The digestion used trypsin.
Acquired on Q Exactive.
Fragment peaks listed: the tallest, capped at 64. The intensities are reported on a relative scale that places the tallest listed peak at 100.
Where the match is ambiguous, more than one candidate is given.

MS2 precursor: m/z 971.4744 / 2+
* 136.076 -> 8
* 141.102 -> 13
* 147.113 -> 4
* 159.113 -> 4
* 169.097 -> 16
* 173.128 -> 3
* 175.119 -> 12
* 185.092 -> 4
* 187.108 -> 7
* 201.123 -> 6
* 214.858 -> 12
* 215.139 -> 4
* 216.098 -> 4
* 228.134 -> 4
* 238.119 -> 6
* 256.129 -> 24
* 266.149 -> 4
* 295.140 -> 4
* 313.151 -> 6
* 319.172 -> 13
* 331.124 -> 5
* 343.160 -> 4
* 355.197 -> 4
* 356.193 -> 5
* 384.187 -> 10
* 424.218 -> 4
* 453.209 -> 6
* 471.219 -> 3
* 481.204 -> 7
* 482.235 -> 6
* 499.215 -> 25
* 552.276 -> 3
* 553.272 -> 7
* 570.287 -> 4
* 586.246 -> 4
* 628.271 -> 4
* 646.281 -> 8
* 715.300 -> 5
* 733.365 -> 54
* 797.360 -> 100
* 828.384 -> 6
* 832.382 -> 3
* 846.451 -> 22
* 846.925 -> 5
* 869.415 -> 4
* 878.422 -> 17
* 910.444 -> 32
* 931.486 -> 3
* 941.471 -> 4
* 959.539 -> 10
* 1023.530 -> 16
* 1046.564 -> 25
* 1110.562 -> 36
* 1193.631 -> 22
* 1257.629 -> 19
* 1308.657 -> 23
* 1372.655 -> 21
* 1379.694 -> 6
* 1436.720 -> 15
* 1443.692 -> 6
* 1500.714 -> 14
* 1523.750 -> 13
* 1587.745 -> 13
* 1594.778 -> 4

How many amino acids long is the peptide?
The peptide is 19 residues long.

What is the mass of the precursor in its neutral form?
Using (m/z − 1.00728) × 2, the mass is 1940.934 Da.

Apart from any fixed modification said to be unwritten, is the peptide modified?
Yes. On the peptide: oxidation on M14.

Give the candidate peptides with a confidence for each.
#1 VSPASGADFSLLPM[Oxidation]AYGSR, 99%

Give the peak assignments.
797.360  y7
733.365  y7-CH4SO
1110.562  y10
910.444  y8
1046.564  y10-CH4SO
499.215  PASGAD internal
256.129  SPA internal
1308.657  y12-CH4SO
846.451  y8-CH4SO
1193.631  y11-CH4SO
1372.655  y12
1257.629  y11
878.422  y17++
1023.530  y9
169.097  b2-H2O
1436.720  y14-CH4SO
1500.714  y14
1523.750  y15-CH4SO
319.172  y3
1587.745  y15
175.119  y1
384.187  PASGA internal
136.076  imm(Y)
553.272  y5
187.108  b2
482.235  y4
1443.692  y13
313.151  PASG internal
238.119  SPA-H2O internal
1379.694  y13-CH4SO
201.123  SL internal
331.124  SGAD internal
869.415  y17-H2O++
185.092  SP internal
355.197  b4
266.149  b3-H2O
159.113  a2
1594.778  y16-CH4SO
570.287  b7
216.098  ASG internal
343.160  SPAS internal
424.218  b5-H2O
173.128  SL-CO internal
832.382  b9
552.276  b7-H2O